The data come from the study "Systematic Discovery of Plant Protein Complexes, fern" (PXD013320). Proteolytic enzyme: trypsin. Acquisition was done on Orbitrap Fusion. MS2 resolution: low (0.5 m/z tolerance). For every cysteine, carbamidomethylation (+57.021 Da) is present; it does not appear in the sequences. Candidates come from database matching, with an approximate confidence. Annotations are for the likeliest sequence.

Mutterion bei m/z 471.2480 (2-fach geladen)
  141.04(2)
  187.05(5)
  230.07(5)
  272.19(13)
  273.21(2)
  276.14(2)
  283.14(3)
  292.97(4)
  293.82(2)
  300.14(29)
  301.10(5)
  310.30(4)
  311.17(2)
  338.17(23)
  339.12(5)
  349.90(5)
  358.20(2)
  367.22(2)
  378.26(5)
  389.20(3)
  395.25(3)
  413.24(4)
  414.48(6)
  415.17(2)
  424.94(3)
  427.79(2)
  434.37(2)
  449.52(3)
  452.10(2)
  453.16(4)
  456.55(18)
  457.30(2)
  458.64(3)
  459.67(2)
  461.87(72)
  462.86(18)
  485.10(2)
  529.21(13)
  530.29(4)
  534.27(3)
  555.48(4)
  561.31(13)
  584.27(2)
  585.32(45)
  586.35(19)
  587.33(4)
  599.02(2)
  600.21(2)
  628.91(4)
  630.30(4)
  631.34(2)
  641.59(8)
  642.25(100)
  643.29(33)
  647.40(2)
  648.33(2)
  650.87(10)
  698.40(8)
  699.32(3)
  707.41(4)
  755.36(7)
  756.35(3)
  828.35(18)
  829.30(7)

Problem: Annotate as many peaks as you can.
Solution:
* 310.30 = y2 +YK
* 457.30 = y3 +F
* 585.32 = y4 +Q
* 642.25 = y5 +G
* 828.35 = y6 +W
* 300.14 = b2 +IW
* 485.10 = b4 +GQ
* 272.19 = a2
* 461.87 = precursor-H2O^2
* 586.35 = y4+i
* 643.29 = y5+i
* 829.30 = y6+i

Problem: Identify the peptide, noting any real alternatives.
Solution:
1) IWGQFYK: fairly confident

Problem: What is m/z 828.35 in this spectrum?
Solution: The signal at m/z 828.35 corresponds to y6, namely the last 6 residues (WGQFYK), charge 1+.